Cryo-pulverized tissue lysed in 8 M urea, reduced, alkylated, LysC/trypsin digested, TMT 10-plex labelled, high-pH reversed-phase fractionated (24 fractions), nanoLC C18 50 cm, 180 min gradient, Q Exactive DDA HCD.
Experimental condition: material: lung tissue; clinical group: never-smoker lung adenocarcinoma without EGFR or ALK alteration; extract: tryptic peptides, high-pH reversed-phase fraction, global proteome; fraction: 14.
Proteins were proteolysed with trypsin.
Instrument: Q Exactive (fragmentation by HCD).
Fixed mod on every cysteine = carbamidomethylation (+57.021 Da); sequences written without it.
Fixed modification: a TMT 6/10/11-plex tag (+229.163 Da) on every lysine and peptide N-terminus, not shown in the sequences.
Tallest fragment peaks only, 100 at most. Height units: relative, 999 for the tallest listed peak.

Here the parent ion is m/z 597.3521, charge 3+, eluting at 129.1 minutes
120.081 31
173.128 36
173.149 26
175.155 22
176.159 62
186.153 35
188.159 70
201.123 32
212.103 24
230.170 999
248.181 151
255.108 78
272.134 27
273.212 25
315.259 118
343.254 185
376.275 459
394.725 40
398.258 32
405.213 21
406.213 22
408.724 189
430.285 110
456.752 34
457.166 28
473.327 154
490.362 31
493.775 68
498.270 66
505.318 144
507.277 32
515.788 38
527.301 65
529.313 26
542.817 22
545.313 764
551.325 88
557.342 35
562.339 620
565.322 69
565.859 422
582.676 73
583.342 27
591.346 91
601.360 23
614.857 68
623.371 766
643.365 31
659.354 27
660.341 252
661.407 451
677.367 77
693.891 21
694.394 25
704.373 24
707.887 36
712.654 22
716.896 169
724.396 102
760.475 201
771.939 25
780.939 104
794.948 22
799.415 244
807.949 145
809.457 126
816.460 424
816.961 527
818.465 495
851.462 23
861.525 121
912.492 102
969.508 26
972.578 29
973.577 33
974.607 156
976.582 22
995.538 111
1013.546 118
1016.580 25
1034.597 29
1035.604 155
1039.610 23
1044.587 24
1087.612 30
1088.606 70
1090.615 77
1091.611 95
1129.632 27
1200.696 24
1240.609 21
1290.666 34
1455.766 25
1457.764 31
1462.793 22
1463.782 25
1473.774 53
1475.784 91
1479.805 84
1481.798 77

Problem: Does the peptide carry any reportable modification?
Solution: No modifications to list.

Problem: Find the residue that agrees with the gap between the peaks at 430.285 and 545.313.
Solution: With a residue mass of 115.027, aspartate (D) matches the gap of 115.028.

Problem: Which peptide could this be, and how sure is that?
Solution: ISDDRLTVVGEK (0.99)

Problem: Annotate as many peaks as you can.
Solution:
376.275: y1
505.318: y2
562.339: y3
661.407: y4
760.475: y5
861.525: y6
974.607: y7
565.859: y8++
623.371: y9++
724.396: y11++
343.254: b1
430.285: b2
545.313: b3
660.341: b4
408.724: b5++
515.788: b7++
1129.632: b8
565.322: b8++
614.857: b9++
643.365: b10++
707.887: b11++
557.342: y8-NH3++
527.301: b3-H2O
799.415: b5-NH3
912.492: b6-NH3
456.752: b6-NH3++
1013.546: b7-NH3
507.277: b7-NH3++
315.259: a1
591.346: precursor-H2O+++
173.128: TV-CO internal
201.123: TV internal
272.134: DR internal
230.170: cleaved tag

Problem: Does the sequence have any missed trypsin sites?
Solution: It contains 1, located after R5.

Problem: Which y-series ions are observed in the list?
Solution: y1, y2, y3, y4, y5, y6, y7, y8, y9 and y11.

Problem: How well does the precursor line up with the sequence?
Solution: We calculate m/z 597.3523, so the error is -0.4 ppm.

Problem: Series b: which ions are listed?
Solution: b1, b2, b3, b4, b5, b7, b8, b9, b10 and b11.